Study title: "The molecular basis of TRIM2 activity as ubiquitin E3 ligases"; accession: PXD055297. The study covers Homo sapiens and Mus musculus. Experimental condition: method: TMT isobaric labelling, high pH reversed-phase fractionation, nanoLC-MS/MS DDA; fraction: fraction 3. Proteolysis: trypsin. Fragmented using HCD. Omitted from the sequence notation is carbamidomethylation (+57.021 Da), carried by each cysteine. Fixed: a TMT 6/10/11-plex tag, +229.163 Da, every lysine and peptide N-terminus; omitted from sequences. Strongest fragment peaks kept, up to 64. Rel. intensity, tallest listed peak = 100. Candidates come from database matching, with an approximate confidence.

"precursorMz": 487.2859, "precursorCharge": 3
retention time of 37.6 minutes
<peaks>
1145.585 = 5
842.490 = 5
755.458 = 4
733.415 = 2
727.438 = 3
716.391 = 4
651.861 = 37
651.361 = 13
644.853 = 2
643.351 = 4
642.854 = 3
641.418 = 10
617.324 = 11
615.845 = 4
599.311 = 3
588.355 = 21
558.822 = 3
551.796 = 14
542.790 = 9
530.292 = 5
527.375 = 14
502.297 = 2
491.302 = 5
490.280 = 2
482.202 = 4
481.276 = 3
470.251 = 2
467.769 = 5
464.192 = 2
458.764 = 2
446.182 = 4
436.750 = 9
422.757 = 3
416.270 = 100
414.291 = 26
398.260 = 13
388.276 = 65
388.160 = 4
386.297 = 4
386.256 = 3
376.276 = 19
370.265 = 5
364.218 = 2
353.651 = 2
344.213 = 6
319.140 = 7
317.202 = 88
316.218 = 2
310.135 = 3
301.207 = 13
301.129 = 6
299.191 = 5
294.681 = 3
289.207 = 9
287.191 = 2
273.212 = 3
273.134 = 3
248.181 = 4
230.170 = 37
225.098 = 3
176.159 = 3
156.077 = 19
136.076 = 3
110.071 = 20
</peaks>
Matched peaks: 376.276 = y1 +K, 491.302 = y2 +D, 588.355 = y3 +P, 294.681 = y3^2+, 558.822 = y7^2+, 344.213 = b1 +N, 530.292 = b2 +W, 617.324 = b3 +S, 716.391 = b4 +V, 436.750 = b5^2+ +R, 542.790 = b7^2+ +PD, 364.218 = y4-NH3^2+, 599.311 = b3-H2O, 316.218 = a1, 502.297 = a2, 481.276 = precursor-H2O^3+, 230.170 = cleaved tag
Best candidate: NWSVRPDK - secure, 99%
Elemental formula: C60[13C]8H108N16[15N]2O17
Matched intensity: 21%
Bonds covered: 7 of 7
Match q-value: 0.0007
Neutral mass: 1458.836 Da
Residues whose order the peaks leave open: none